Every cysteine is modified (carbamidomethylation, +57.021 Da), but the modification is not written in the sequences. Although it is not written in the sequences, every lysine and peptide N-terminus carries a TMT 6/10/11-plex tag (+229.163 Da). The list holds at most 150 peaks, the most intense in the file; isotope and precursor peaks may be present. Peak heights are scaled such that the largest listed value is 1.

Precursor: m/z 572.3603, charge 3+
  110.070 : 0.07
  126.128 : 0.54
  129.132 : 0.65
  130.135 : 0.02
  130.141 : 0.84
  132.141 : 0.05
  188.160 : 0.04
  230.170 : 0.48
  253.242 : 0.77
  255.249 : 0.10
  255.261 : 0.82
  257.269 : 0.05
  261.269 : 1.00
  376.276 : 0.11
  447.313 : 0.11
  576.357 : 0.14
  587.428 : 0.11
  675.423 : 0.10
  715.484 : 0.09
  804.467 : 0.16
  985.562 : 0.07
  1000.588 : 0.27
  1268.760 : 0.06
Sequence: KQPVEVEAK
Estimated confidence: 99%
Modified residues: only the fixed ones
Chemical formula: C69[13C]12H138N15[15N]3O21
Precursor mass error: -0.4 ppm
Explained intensity: 55%
Bonds covered: 7 of 8
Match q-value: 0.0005
Source protein: Uncharacterized protein (MGAL_10B053203, A0A8B6FKL3)
Taxon: Mytilus galloprovincialis
Observed mass: 1714.059 Da
Order not shown by the fragments: P3-V4
Matched peaks: {"126.128": "reporter ion", "129.132": "reporter ion", "130.135": "reporter ion", "130.141": "reporter ion", "230.170": "intact tag", "376.276": "y1", "447.313": "y2", "576.357": "y3", "587.428": "b1", "675.423": "y4", "715.484": "b2", "804.467": "y5", "1000.588": "y7", "1268.760": "b7"}

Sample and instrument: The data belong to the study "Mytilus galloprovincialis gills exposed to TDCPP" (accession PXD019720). The specimen is from Mytilus galloprovincialis. Conditions of this sample: run type: fraction series; material: gills; mixed conditions: control, solvent control (acetone) and TDCPP 10 µg/L at 7 and 28 days; extract: high pH reversed-phase peptide fraction; fraction: fraction 5. The peptides come from proteins digested with trypsin. Instrument used: LTQ Orbitrap Elite.